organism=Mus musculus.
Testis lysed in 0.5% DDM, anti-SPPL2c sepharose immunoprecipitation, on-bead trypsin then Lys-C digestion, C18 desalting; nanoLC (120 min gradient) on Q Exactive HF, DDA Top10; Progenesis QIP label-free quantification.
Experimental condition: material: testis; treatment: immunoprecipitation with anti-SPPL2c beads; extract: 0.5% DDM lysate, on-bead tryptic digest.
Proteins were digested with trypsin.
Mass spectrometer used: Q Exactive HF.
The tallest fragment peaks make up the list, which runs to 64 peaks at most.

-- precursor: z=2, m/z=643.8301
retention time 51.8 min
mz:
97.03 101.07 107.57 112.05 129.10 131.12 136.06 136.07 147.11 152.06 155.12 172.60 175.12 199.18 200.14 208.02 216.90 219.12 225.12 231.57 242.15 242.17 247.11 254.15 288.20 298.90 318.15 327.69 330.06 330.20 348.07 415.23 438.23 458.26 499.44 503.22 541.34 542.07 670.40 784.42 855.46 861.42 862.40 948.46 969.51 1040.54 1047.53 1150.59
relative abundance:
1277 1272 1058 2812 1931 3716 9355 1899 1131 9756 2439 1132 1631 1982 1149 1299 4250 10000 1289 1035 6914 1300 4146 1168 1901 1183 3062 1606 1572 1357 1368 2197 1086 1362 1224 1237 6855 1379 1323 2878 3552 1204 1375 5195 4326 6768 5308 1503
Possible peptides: {"M(ox)VANANEPGVLR": "almost certain, 99%"}
PTMs: oxidation on M1
Precursor error: +0.6 ppm
Bond coverage: 7 of 11
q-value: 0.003
Protein match: Calmegin (Clgn, P52194)
Residues: 449-460
Peptide ends: one end was not made by the enzyme
Residues the ladder does not order: M1-V2, N6-E7, P8-V10
Marked peaks:
ion	m/z
y1	175.12
a2	219.12
b2	247.11
b3-CH4SO	254.15
y2	288.20
b3	318.15
b5	503.22
y5	541.34
y7	784.42
y8	855.46
y9	969.51
y10	1040.54